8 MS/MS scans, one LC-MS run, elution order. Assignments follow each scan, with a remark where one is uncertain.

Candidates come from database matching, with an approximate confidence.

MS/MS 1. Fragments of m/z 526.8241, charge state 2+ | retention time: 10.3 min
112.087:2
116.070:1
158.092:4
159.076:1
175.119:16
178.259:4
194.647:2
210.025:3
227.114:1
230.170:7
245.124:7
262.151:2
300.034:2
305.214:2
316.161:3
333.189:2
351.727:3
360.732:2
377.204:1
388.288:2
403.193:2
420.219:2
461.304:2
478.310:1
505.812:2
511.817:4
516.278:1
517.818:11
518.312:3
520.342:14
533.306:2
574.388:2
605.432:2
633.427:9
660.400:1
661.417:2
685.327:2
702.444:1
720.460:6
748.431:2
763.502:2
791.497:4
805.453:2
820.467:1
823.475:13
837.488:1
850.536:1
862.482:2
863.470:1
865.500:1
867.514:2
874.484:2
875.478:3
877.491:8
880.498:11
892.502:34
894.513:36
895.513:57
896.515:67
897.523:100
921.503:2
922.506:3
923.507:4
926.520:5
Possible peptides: {"SK(tmtpro)ISASR": "98%"}
Mods: a TMTpro tag on K2; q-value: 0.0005; Species: Mus musculus
Identified fragments: 175.12 (y1+) | 520.34 (b2+) | 517.82 (prec-H2O++) | 633.43 (b3+) | 245.12 (y2-NH3+) | 720.46 (b4+) | 791.50 (b5+) | 158.09 (y1-NH3+) | 316.16 (y3-NH3+) | 351.73 (b4-H2O++) | 518.31 (prec-NH3++) | 763.50 (a5+) | 333.19 (y3+) | 112.09 (R-NH3 immonium) | 420.22 (y4+) | 305.21 (cleaved tag) | 262.15 (y2+) | 533.31 (y5+) | 403.19 (y4-NH3+) | 605.43 (a3+) | 360.73 (b4++) | 516.28 (y5-NH3+) | 702.44 (b4-H2O+)

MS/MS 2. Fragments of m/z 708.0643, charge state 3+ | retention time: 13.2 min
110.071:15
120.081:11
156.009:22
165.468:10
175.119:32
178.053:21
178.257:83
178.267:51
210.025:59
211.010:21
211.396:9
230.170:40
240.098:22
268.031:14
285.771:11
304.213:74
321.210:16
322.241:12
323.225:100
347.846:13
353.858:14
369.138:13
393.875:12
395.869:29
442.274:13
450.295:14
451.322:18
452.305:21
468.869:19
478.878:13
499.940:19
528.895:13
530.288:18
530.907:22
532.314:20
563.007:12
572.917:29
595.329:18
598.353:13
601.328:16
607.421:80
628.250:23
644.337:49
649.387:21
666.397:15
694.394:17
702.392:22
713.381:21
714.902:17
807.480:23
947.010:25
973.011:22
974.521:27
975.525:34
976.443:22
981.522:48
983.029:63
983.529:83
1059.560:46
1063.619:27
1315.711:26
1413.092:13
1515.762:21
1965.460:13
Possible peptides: {"(tmtpro)-HH(ox)VLHDQNVDK(tmtpro)R": "65%"}
Identified fragments: 607.42 (y2+) | 304.21 (y2++) | 1059.56 (b6+) | 175.12 (y1+) | 1063.62 (y6+) | 1315.71 (y8+) | 807.48 (b4+) | 702.39 (prec-NH3+++) | 1515.76 (b10+) | 532.31 (y6++) | 595.33 (b2+) | 530.29 (b6++) | 714.90 (y9++) | 694.39 (b3+) | 666.40 (a3+) | 110.07 (H immonium) | 442.27 (b1+)

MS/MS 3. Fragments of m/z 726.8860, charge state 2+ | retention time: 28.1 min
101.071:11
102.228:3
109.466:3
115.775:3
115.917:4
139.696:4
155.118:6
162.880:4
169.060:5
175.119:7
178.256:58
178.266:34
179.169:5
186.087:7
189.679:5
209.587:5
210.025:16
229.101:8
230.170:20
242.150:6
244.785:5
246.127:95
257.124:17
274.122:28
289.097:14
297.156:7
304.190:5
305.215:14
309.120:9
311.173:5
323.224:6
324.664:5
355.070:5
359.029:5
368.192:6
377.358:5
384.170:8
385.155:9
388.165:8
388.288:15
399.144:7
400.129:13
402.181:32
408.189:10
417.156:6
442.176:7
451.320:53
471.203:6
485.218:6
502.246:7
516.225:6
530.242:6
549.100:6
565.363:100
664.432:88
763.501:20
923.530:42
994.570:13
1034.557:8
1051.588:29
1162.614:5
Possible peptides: {"C(cam)LQGAC(cam)VVNK(tmtpro)": "99%"}
Mods: carbamidomethylation on C1, carbamidomethylation on C6 and a TMTpro tag on K10; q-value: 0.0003; Species: Mus musculus
Identified fragments: 565.36 (y2+) | 246.13 (a2+) | 664.43 (y3+) | 451.32 (y1+) | 923.53 (y5+) | 402.18 (b3+) | 1051.59 (y7+) | 274.12 (b2+) | 763.50 (y4+) | 257.12 (int QGA) | 305.22 (cleaved tag) | 289.10 (int GAC(cam)) | 994.57 (y6+) | 101.07 (Q immonium) | 385.16 (b3-NH3+) | 388.17 (int GAC(cam)V) | 1034.56 (y7-NH3+) | 384.17 (b3-H2O+) | 502.25 (a5+) | 442.18 (b4-NH3+) | 186.09 (int QG) | 417.16 (int QGAC(cam)) | 530.24 (b5+) | 242.15 (int LQ) | 1162.61 (y8-NH3+)

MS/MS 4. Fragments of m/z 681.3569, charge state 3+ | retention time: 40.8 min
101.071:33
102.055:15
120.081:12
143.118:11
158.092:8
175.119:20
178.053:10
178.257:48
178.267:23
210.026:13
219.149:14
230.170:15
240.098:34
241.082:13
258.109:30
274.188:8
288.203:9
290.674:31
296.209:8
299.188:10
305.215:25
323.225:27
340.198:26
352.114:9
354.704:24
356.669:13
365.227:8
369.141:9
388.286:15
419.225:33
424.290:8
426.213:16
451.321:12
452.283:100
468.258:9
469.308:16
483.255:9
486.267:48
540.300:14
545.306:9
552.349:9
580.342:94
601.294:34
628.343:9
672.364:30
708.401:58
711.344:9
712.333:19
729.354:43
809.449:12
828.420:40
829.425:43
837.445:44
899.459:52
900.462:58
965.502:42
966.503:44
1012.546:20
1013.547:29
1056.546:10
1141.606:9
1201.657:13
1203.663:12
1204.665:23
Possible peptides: {"(tmtpro)-FQQEQLAVQDEM(ox)VR isolated at M+1": "90%"}
Mods: a TMTpro tag on the N-terminus and oxidation on M12; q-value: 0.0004; Species: Mus musculus
Identified fragments: 452.28 (b1+) | 580.34 (b2+) | 708.40 (b3+) | 900.46 (y8-CH4SO+ isotope) | 899.46 (y8-CH4SO+) | 486.27 (y4-CH4SO+) | 966.50 (b5+ isotope) | 837.45 (b4+) | 829.43 (y7-CH4SO+ isotope) | 729.35 (y6-CH4SO+) | 965.50 (b5+) | 828.42 (y7-CH4SO+) | 601.29 (y5-CH4SO+) | 101.07 (Q immonium) | 1013.55 (y9-CH4SO+ isotope) | 305.22 (cleaved tag) | 1012.55 (y9-CH4SO+) | 175.12 (y1+) | 102.06 (E immonium) | 809.45 (a4+) | 120.08 (F immonium) | 552.35 (a2+) | 158.09 (y1-NH3+) | 274.19 (y2+) | 424.29 (a1+)

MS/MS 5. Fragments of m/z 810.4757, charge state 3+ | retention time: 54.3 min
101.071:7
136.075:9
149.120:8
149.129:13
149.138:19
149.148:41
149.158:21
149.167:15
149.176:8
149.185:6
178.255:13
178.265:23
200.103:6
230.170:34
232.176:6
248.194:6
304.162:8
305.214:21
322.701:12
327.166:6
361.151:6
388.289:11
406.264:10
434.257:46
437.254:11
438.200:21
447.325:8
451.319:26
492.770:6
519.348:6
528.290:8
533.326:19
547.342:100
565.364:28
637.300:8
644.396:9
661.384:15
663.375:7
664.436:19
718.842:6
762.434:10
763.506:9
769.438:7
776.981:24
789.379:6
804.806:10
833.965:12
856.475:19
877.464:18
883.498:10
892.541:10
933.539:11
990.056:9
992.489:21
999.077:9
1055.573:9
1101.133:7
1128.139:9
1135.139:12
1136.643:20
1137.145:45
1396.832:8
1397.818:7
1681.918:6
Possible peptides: {"(tmtpro)-EVQTN(deam)DLK(tmtpro)EVVNK(tmtpro)": "99%"}
Mods: a TMTpro tag on the N-terminus, deamidation on N5, a TMTpro tag on K8 and a TMTpro tag on K13; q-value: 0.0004
Identified fragments: 434.26 (b1+) | 565.36 (y2+) | 451.32 (y1+) | 776.98 (y8++) | 992.49 (b6+) | 305.21 (cleaved tag) | 664.44 (y3+) | 533.33 (b2+) | 877.46 (b5+) | 661.38 (b3+) | 833.97 (b9++) | 762.43 (b4+) | 892.54 (y5+) | 883.50 (b10++) | 406.26 (a1+) | 804.81 (prec-NH3+++) | 763.51 (y4+) | 990.06 (b12++) | 769.44 (b8++) | 101.07 (Q immonium)

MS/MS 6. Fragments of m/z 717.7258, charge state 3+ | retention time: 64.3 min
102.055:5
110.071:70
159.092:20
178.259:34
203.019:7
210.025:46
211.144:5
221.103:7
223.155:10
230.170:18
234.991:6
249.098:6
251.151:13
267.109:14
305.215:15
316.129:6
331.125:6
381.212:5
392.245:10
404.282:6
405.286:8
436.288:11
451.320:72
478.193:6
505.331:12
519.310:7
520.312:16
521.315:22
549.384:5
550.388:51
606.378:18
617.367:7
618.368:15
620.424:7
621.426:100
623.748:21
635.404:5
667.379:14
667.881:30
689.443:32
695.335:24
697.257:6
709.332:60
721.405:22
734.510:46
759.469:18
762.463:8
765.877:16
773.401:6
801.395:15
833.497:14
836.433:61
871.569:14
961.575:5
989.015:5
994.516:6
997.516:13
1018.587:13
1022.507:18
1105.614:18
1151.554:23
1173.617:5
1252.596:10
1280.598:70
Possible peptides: {"(tmtpro)-SLTN(deam)DWEEHLAVK(tmtpro)": "99%"}
Mods: a TMTpro tag on the N-terminus, deamidation on N4 and a TMTpro tag on K13; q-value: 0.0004; Species: Mus musculus
Identified fragments: 621.43 (y3+) | 451.32 (y1+) | 1280.60 (b8+) | 110.07 (H immonium) | 836.43 (b5+) | 709.33 (b9++) | 550.39 (y2+) | 734.51 (y4+) | 1151.55 (b7+) | 721.41 (b4+) | 159.09 (W immonium) | 1022.51 (b6+) | 606.38 (b3+) | 765.88 (b10++) | 305.22 (cleaved tag) | 801.40 (b11++) | 267.11 (int EH) | 871.57 (y5+) | 251.15 (int HL) | 505.33 (b2+) | 436.29 (y5++) | 392.25 (b1+) | 1252.60 (a8+) | 223.16 (int HL-CO) | 316.13 (int WE) | 249.10 (int EH-H2O) | 994.52 (a6+) | 773.40 (y10++) | 102.06 (E immonium)

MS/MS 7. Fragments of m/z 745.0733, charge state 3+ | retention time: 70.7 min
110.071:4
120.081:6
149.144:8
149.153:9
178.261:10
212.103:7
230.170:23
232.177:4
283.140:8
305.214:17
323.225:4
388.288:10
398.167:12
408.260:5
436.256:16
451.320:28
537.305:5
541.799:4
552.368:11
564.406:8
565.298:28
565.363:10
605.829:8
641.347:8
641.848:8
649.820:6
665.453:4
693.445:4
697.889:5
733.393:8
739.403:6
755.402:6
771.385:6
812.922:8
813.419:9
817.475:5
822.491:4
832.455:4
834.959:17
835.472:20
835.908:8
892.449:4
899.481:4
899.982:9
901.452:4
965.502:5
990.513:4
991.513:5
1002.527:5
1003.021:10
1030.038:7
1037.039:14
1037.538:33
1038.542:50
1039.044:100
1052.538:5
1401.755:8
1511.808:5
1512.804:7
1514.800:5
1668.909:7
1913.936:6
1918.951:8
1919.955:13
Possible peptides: {"(tmtpro)-MEPAVSSQAAIEELK(tmtpro) plus a sodium ion in place of a proton (+21.982 Da), site not determined": "90%"}
Species: Mus musculus
Identified fragments: 565.30 (b2+) | 451.32 (y1+) | 305.21 (cleaved tag) | 834.96 (y13++) | 436.26 (b1+) | 899.98 (y14++ isotope) | 733.39 (b4+) | 564.41 (y2+) | 605.83 (y8-NH3++) | 1401.76 (y10+) | 1668.91 (y13+) | 739.40 (prec-NH3+++) | 537.31 (a2+) | 408.26 (a1+) | 693.45 (y3+) | 832.46 (b5+) | 899.48 (y14++)

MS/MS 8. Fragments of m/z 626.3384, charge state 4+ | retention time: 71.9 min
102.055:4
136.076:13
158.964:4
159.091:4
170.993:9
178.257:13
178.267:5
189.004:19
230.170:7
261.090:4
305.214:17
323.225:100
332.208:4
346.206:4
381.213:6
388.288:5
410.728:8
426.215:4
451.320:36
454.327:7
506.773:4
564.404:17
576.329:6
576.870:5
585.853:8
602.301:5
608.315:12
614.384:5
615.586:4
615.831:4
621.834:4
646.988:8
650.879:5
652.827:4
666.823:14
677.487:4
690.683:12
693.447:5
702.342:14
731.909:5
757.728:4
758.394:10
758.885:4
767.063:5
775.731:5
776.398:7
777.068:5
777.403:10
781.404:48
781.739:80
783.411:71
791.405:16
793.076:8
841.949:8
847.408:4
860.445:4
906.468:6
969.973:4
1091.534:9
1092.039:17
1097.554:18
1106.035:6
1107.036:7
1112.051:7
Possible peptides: {"(tmtpro)-RTEEGYYEAITAVELK(tmtpro), carrying a sodium ion in place of a proton (+21.982 Da) at an undetermined site": "90%"}
Species: Mus musculus
Identified fragments: 451.32 (y1+) | 305.21 (cleaved tag) | 564.40 (y2+) | 666.82 (b8++) | 702.34 (b9++) | 136.08 (Y immonium) | 585.85 (y8++) | 841.95 (y12++) | 410.73 (b4++) | 906.47 (y13++) | 731.91 (y10++) | 602.30 (b7++) | 758.89 (b10++) | 346.21 (b3++) | 621.83 (prec-H2O++++) | 969.97 (b14++) | 860.45 (b5-NH3+) | 102.06 (E immonium)

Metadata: Species sampled: Mus musculus. The study asks how mutant CHCHD10 drives metabolic rewiring and the mitochondrial integrated stress response in the heart before bioenergetic failure. Heart tissue from CHCHD10 knock-in mutant mice and wild-type controls was profiled by proteomics. Conditions of this sample: material: heart. Protease for the digest: trypsin. Mass spectrometer: Orbitrap Fusion Lumos. Fragmentation method: HCD.